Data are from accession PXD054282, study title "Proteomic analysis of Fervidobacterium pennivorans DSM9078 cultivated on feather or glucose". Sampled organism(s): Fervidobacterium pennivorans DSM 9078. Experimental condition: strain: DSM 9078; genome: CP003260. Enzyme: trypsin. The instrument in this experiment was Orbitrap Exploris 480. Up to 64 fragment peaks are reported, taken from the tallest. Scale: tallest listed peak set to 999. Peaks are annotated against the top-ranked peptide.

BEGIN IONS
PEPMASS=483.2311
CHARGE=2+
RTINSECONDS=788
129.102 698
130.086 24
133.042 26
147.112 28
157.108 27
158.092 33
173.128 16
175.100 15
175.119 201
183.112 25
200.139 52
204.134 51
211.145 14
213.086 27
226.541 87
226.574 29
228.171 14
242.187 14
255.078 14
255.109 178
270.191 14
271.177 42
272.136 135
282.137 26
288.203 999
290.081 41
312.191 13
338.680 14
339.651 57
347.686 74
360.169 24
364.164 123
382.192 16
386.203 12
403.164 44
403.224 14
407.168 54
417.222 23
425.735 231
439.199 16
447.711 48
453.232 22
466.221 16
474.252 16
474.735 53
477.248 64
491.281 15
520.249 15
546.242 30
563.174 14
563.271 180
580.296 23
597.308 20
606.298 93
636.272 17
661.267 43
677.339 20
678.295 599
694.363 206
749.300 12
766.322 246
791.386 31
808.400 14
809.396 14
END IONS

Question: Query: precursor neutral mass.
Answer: It comes to 964.448 Da, via (m/z − 1.00728) × 2.

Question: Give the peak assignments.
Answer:
  147.112 y1+
  204.134 y2+
  364.164 y3+
  477.248 y4+
  766.322 y6+
  447.711 y7++
  200.139 b2+
  360.169 b3+
  129.102 y1-H2O+
  130.086 y1-NH3+
  749.300 y6-NH3+
  439.199 y7-NH3++
  183.112 b2-NH3+
  133.042 immonium C(cam)

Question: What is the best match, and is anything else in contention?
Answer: AKC(+57.02)EIC(+57.02)GK 99%
Probable second peptide in the scan: DRPGHDLR (2+, m/z 483.25): y1+ 175.119, b2+ 272.136, y2+ 288.203, b5+ 563.271, y5+ 597.308, b6+ 678.295, y6+ 694.363